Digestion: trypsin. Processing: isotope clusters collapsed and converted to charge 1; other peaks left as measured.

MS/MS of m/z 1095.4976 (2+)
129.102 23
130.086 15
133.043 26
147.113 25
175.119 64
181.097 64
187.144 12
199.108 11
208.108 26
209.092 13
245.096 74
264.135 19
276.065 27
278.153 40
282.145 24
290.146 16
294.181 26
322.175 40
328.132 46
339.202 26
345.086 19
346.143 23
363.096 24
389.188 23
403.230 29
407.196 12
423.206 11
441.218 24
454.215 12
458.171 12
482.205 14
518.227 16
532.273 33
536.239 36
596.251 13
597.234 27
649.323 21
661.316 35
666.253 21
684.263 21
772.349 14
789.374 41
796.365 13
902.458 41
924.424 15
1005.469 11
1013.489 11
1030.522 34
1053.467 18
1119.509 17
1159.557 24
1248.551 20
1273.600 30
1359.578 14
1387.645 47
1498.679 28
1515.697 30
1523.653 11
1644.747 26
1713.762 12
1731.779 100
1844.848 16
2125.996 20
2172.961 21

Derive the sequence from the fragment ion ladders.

With a charge of 2+, the precursor at m/z 1095.4976 amounts to 2188.981 Da as a neutral molecule.

Beginning at water plus a proton (19.018), read the y ions from the C-terminus:
y1 175.119: +156.101 = R
y2 290.146: +115.027 = D
y3 403.230: +113.084 = L/I
y4 532.273: +129.043 = E
y5 661.316: +129.043 = E
y6 789.374: +128.058 = Q
y7 902.458: +113.084 = L/I
y8 1030.522: +128.064 = Q
y9 1159.557: +129.035 = E
y10 1273.600: +114.043 = N
y11 1387.645: +114.045 = N
y12 1515.697: +128.052 = Q
y13 1644.747: +129.050 = E
y14 1731.779: +87.032 = S
y15 1844.848: +113.069 = L/I
The last y ion falls 345.14 short of MH+, which corresponds to a stretch of undetermined residues

b series, reading in from the N-terminus, initial value a proton (1.007):
b2 245.096: +244.089 = a gap (could be D + E, or M(+15.99) + P, in either order)
b3 346.143: +101.047 = T

The steps fix [gap 244.089]TLSEQNNEQLQEELDR, where a mass stands for residues that they leave open. L = Leu or Ile.

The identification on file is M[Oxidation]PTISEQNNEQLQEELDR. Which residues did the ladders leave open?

244.089 Da is M[Oxidation]P, whose residues add up to 244.088.
Peptide mass: 2188.991 Da (calculated).

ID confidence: 98%
Fragment ions: 175.119 = y1; 290.146 = y2; 403.230 = y3; 532.273 = y4; 661.316 = y5; 789.374 = y6; 902.458 = y7; 1030.522 = y8; 1159.557 = y9; 1273.600 = y10; 1387.645 = y11; 1515.697 = y12; 1644.747 = y13; 1731.779 = y14; 1844.848 = y15; 245.096 = b2; 346.143 = b3; 772.349 = y6-NH3; 1013.489 = y8-NH3; 1498.679 = y12-NH3; 1713.762 = y14-H2O; 181.097 = b2-CH4SO; 282.145 = b3-CH4SO; 328.132 = b3-H2O; 441.218 = b4-H2O; 199.108 = internal-PT